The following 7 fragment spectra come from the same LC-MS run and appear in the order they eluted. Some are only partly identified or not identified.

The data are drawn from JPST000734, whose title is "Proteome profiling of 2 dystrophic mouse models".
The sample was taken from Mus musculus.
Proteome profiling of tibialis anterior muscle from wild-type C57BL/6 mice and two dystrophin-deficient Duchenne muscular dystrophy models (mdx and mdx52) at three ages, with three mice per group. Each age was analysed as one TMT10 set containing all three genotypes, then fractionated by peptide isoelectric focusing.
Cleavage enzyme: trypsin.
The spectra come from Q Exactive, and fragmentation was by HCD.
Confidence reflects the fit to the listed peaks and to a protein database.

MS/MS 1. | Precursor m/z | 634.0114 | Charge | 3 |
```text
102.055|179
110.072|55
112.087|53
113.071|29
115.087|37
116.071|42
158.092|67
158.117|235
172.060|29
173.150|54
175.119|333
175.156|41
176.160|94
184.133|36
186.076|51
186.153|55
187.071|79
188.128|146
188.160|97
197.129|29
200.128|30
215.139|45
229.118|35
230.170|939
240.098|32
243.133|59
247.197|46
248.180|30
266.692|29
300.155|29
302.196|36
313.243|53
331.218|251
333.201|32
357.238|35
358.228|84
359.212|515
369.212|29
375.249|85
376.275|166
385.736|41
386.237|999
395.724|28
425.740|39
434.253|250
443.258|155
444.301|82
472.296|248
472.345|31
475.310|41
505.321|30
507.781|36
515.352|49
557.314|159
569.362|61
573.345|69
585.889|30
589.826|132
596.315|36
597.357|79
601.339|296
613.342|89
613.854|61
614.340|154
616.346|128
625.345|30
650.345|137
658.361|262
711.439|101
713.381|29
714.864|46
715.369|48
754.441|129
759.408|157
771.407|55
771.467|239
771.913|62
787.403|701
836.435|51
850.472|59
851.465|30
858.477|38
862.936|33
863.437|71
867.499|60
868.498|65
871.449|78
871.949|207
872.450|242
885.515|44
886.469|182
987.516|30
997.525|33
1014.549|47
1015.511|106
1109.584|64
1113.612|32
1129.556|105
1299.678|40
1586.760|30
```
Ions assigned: 386.237 -> y4 2+, 230.170 -> whole tag, 787.403 -> b5, 359.212 -> b1, 175.119 -> y1, 601.339 -> b3, 658.361 -> b4, 331.218 -> a1, 434.253 -> y5-H2O 2+, 472.296 -> b2, 771.467 -> y4, 886.469 -> b6, 102.055 -> immonium E, 557.314 -> y7 2+, 759.408 -> a5, 443.258 -> y5 2+, 650.345 -> y9 2+, 754.441 -> y4-NH3, 1015.511 -> b7, 1129.556 -> b8, 444.301 -> a2, 187.071 -> int(EG), 597.357 -> int(E[Dehydrated]QK[TMT6plex]), 573.345 -> a3, 158.092 -> y1-NH3, 868.498 -> y5-H2O isotope, 771.913 -> y11 2+ isotope, 867.499 -> y5-H2O, 243.133 -> int(LE), 771.407 -> y11 2+, 112.087 -> immonium R-NH3, 515.352 -> y2-NH3, 715.369 -> y10 2+ isotope, 1014.549 -> y6, 714.864 -> y10 2+, 215.139 -> int(LE-CO), 885.515 -> y5, 1299.678 -> y9, 858.477 -> a6, 507.781 -> y6 2+, 229.118 -> int(EV), 997.525 -> y6-NH3, 240.098 -> int(E[Dehydrated]Q), 1113.612 -> y7, 987.516 -> a7, 300.155 -> int(LEG), 266.692 -> y2 2+
Match: [TMT6plex]-ELEGEVENE[Dehydrated]QK[TMT6plex]R (fairly high)

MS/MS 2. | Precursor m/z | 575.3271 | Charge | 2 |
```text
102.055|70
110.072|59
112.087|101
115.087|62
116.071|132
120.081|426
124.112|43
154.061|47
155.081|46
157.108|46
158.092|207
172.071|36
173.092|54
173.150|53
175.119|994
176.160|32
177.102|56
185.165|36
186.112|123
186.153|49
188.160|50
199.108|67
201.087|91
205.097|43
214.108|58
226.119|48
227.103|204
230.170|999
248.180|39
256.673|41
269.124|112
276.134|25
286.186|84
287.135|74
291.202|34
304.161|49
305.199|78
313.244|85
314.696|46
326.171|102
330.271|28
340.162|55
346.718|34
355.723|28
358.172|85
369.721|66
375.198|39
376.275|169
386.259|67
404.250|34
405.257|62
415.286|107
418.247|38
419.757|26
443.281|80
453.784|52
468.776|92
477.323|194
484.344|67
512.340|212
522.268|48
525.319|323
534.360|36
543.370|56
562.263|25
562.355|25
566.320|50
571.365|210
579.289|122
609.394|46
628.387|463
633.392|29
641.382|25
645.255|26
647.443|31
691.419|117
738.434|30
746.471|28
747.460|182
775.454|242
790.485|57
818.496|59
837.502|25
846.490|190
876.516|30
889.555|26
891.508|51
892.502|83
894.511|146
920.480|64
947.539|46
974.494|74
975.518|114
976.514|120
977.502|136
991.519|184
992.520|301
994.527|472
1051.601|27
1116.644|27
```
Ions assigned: 230.170 -> whole tag, 175.119 -> y1, 628.387 -> b3, 120.081 -> immonium F, 775.454 -> b4, 571.365 -> b2, 158.092 -> y1-NH3, 846.490 -> b5, 747.460 -> a4, 579.289 -> y5, 112.087 -> immonium R-NH3, 358.172 -> y3-NH3, 287.135 -> y2-NH3, 102.055 -> immonium E, 818.496 -> a5, 543.370 -> a2, 566.320 -> p-H2O 2+, 304.161 -> y2, 522.268 -> y4, 157.108 -> y1-H2O, 375.198 -> y3, 562.263 -> y5-NH3, 276.134 -> int(GFA)
Match: [TMT6plex]-LK[Succinyl]GFAER (fairly high)

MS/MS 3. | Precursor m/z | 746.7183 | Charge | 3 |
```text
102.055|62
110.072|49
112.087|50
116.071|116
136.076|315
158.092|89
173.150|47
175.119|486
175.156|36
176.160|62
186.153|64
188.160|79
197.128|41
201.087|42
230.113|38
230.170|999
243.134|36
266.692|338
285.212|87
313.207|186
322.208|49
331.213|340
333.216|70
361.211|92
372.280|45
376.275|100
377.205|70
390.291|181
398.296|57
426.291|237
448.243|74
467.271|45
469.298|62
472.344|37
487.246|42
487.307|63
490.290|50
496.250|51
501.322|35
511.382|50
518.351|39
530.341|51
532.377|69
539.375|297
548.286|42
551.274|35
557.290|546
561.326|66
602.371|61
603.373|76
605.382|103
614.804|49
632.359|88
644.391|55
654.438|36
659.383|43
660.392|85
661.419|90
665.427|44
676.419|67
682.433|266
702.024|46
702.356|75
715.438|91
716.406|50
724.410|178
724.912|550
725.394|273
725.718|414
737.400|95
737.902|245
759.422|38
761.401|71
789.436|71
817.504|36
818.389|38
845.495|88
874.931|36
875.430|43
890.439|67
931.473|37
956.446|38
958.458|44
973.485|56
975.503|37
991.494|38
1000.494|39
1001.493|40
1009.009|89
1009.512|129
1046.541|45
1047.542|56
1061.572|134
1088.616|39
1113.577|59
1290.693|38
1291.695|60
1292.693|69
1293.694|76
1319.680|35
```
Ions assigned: 230.170 -> whole tag, 557.290 -> y7 2+, 175.119 -> y1, 331.213 -> y3 2+, 266.692 -> y2 2+, 136.076 -> immonium Y, 539.375 -> b3-CH4SO, 682.433 -> b4-CH4SO, 426.291 -> b2-CH4SO, 1061.572 -> b7-CH4SO, 1009.512 -> y6-NH3, 661.419 -> y3, 158.092 -> y1-NH3, 845.495 -> b5-CH4SO, 603.373 -> b3, 377.205 -> b1, 532.377 -> y2, 102.055 -> immonium E, 1113.577 -> y7, 644.391 -> y3-NH3, 490.290 -> b2, 112.087 -> immonium R-NH3, 322.208 -> y3-H2O 2+, 614.804 -> y8 2+, 875.430 -> y12 2+ isotope, 548.286 -> y7-H2O 2+, 759.422 -> y4-NH3, 818.389 -> y11 2+, 931.473 -> y13 2+, 874.931 -> y12 2+
Match: [TMT6plex]-M[Oxidation]LLE[Methyl]YTDSSYDEK[TMT6plex]R (medium); else [TMT6plex]-M[Oxidation]LLEYTD[Methyl]SSYDEK[TMT6plex]R (very low)
Localization is not certain.

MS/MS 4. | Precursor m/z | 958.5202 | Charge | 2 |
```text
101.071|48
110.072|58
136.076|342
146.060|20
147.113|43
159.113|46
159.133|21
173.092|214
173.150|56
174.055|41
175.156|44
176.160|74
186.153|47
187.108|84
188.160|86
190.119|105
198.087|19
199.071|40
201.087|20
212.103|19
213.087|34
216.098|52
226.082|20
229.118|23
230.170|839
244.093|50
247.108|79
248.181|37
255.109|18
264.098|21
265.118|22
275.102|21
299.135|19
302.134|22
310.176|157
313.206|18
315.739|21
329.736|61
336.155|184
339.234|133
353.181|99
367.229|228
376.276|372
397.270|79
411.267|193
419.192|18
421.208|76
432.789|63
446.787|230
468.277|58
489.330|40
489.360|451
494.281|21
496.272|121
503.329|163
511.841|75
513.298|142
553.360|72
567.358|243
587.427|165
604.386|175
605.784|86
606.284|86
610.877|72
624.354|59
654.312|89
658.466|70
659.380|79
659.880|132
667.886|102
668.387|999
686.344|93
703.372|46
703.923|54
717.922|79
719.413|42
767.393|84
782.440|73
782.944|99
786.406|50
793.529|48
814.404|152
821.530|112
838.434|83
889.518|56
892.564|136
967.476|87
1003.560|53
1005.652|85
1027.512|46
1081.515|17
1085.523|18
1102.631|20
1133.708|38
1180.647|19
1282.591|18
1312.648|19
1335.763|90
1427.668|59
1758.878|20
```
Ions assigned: 230.170 -> whole tag, 489.360 -> y2, 376.276 -> y1, 367.229 -> b1, 604.386 -> y3, 814.404 -> b4, 339.234 -> a1, 496.272 -> b2, 686.344 -> b3, 1427.668 -> b10, 110.072 -> immonium H, 468.277 -> a2, 889.518 -> y6, 1003.560 -> y7, 786.406 -> a4, 101.071 -> immonium Q, 1027.512 -> b6, 719.413 -> y4, 1102.631 -> y8, 1312.648 -> b9
Match: [TMT6plex]-HEW[Trp->Kynurenin]QVNGLDDIK[TMT6plex] (fairly high)

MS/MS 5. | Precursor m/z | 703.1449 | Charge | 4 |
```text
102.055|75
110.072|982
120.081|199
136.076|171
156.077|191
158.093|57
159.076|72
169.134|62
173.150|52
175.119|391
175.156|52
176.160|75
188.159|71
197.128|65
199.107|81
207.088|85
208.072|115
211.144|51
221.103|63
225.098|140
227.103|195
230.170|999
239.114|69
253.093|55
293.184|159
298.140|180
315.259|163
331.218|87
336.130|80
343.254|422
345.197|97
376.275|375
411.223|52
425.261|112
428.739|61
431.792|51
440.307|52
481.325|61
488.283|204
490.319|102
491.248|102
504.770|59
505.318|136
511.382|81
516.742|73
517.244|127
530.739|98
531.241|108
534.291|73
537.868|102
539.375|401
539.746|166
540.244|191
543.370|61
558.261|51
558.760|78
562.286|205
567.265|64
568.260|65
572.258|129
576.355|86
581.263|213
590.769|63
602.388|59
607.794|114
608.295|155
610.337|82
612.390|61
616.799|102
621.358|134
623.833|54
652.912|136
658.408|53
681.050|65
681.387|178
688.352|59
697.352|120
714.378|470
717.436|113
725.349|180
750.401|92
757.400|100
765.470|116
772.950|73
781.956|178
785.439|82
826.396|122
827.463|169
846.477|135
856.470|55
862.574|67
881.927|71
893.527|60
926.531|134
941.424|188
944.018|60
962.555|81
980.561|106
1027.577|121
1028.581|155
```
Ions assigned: 230.170 -> whole tag, 110.072 -> immonium H, 343.254 -> b1, 539.375 -> b3, 376.275 -> y1, 298.140 -> int(PEA), 781.956 -> y9 2+, 315.259 -> a1, 505.318 -> y2, 652.912 -> y7 2+, 846.477 -> y10 2+, 765.470 -> b5, 717.436 -> y8 2+, 980.561 -> b8, 537.868 -> y5 2+, 757.400 -> y16 3+, 610.337 -> y11 3+, 511.382 -> a3, 962.555 -> b8-H2O, 102.055 -> immonium E, 772.950 -> y9-H2O 2+, 862.574 -> y3, 481.325 -> y4 2+, 893.527 -> b7, 688.352 -> b11 2+, 602.388 -> y6 2+, 623.833 -> b10 2+, 440.307 -> b2, 431.792 -> y3 2+
Match: [TMT6plex]-LPVPEAGSHEEETELVK[TMT6plex]EK[TMT6plex] picked at isotope +1 (high)

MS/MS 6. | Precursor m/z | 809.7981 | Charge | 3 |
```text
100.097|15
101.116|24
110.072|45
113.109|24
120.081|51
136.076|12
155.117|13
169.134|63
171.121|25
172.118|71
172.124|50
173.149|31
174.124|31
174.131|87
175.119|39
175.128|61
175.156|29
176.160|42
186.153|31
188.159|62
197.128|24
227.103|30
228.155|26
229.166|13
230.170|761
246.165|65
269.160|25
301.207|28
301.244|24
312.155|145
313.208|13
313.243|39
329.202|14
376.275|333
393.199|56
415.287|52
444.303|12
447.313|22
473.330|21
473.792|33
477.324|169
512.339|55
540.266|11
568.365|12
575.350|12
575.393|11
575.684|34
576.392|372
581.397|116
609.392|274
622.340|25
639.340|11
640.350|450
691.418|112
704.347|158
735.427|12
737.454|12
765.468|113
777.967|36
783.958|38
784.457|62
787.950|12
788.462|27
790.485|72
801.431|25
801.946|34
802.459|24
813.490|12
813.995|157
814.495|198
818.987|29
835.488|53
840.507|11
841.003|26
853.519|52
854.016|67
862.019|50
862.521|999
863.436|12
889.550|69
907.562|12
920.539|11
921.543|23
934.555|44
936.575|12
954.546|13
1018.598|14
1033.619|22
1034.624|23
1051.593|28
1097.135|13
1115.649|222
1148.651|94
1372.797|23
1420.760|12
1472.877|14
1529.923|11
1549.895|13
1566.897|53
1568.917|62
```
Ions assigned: 862.521 -> y12 2+, 230.170 -> whole tag, 576.392 -> y3, 376.275 -> y1, 609.392 -> int(PPGK[TMT6plex]), 1115.649 -> y8, 814.495 -> y11 2+ isotope, 477.324 -> y2, 704.347 -> b4, 813.995 -> y11 2+, 312.155 -> int(PVD), 765.468 -> y10 2+, 691.418 -> y4, 790.485 -> y5, 889.550 -> y6, 854.016 -> y12-H2O 2+ isotope, 169.134 -> int(PV-CO), 393.199 -> b1, 512.339 -> int(PGK[TMT6plex]), 835.488 -> int(PPGK[TMT6plex]PE), 853.519 -> y12-H2O 2+, 415.287 -> int(GK[TMT6plex]), 227.103 -> int(PE), 197.128 -> int(PV), 1018.598 -> y7, 1529.923 -> y10, 540.266 -> int(PEVVD)
Match: [TMT6plex]-M[Dioxidation]PVDPPGK[TMT6plex]PEVVDVTK[TMT6plex] (fairly high)

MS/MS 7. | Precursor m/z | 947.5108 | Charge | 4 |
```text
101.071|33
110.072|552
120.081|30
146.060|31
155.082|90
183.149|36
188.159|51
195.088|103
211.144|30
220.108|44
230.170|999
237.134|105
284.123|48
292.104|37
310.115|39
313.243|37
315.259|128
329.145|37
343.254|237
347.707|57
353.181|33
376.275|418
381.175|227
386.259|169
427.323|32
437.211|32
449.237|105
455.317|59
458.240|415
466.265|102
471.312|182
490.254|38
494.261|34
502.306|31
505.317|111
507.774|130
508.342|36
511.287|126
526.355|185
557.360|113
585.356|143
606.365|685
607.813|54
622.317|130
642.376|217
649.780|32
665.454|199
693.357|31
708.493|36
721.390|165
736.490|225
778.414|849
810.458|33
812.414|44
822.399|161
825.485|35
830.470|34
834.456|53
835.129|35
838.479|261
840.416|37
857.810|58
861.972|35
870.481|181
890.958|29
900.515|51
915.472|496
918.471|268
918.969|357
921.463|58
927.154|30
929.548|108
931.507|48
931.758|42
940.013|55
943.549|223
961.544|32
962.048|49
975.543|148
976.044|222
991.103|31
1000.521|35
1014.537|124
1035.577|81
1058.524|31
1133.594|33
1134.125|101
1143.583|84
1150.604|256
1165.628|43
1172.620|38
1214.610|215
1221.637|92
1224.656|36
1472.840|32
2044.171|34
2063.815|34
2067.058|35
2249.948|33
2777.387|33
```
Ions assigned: 230.170 -> whole tag, 778.414 -> y5, 606.365 -> y3, 110.072 -> immonium H, 915.472 -> y6, 376.275 -> y1, 458.240 -> y6 2+, 918.969 -> y15 2+ isotope, 918.471 -> y15 2+, 1150.604 -> b9-CH4SO, 343.254 -> b1, 381.175 -> int(PPGE), 976.044 -> b14 2+ isotope, 642.376 -> b4, 1214.610 -> b9, 665.454 -> int(PK[TMT6plex]PL), 526.355 -> int(APK[TMT6plex]), 471.312 -> b2, 870.481 -> b12 2+, 721.390 -> y4, 975.543 -> b14 2+, 585.356 -> b3, 507.774 -> y7 2+, 622.317 -> int(PPGELQ), 315.259 -> a1, 1014.537 -> y7, 557.360 -> a3, 505.317 -> y2, 237.134 -> int(VH), 449.237 -> y6-H2O 2+, 195.088 -> int(HG), 1221.637 -> b10-CH4SO, 155.082 -> int(GP), 1143.583 -> y8, 1035.577 -> b8-CH4SO, 455.317 -> int(PK[TMT6plex]), 857.810 -> y20 3+, 607.813 -> y9 2+, 284.123 -> int(DAP), 812.414 -> y13-H2O 2+, 1165.628 -> b18 2+, 310.115 -> int(HGD), 329.145 -> int(NVD), 183.149 -> int(PL-CO), 861.972 -> b12-NH3 2+, 494.261 -> int(PPGEL), 101.071 -> immonium Q, 427.323 -> int(PK[TMT6plex]-CO), 437.211 -> int(AEVH), 211.144 -> int(PL)
Match: [TMT6plex]-LQNGPM[Oxidation]NVDAPK[TMT6plex]PLPPGELQAEVHGDTEK[TMT6plex] picked at isotope +2 (fairly high)